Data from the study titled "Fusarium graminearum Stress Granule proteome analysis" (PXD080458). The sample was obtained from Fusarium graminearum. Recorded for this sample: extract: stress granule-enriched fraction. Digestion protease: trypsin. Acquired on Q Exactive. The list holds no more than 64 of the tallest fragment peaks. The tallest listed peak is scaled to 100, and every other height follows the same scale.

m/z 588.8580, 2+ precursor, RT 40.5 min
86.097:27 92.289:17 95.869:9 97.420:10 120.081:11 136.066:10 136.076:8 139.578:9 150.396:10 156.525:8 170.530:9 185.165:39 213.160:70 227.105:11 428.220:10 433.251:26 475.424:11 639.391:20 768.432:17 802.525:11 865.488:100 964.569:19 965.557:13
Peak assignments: y5 639.39, y6 +E 768.43, y7 +P 865.49, y7(2+) 433.25, y8 +V 964.57, b2 +VI 213.16, a2 185.17, internal-PE 227.11, immonium L/I 86.10
Likeliest peptide: VIVPELTHIR [90%]
Modified residues: none
Monoisotopic mass: 1175.7026 Da
Intensity explained: 69%
Backbone bonds with an ion: 4 of 9
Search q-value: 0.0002
Neutral mass: 1175.701 Da